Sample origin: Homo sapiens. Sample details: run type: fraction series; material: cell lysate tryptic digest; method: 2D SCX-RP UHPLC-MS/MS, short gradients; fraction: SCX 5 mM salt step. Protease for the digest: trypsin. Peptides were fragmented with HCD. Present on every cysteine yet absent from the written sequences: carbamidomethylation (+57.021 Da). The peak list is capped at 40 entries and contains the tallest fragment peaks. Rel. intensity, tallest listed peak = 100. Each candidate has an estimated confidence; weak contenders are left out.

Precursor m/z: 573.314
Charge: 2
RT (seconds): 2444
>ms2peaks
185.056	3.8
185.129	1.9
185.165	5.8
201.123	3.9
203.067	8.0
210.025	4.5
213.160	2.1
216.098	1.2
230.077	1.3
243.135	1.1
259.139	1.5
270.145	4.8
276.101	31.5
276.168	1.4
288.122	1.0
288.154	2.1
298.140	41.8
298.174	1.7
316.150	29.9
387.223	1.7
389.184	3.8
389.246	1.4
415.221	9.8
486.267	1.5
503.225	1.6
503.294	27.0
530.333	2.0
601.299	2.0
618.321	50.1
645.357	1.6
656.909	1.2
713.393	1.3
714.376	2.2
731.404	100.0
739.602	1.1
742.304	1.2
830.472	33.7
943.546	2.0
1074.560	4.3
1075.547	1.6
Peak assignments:
m/z 276.168: y2 +TR
m/z 389.246: y3 +I
m/z 503.294: y4 +N
m/z 618.321: y5 +N[+0.9840]
m/z 731.404: y6 +L
m/z 830.472: y7 +V
m/z 943.546: y8 +L
m/z 203.067: b2 +DS
m/z 316.150: b3 +L
m/z 415.221: b4 +V
m/z 259.139: y2-NH3
m/z 486.267: y4-NH3
m/z 601.299: y5-NH3
m/z 713.393: y6-H2O
m/z 714.376: y6-NH3
m/z 185.056: b2-H2O
m/z 298.140: b3-H2O
m/z 288.154: a3
m/z 387.223: a4
m/z 185.165: int. LV-CO
m/z 201.123: int. SL
m/z 213.160: int. LV
m/z 230.077: int. N[+0.9840]N
Sequence: DSLVLN[+0.9840]NITR
Confidence in the match: near certain
Modifications: deamidation on N6 | Chemical formula: C48H84N14O18 | Protein's organism: Homo sapiens | Stretches of unproven order: D1-S2, T9-R10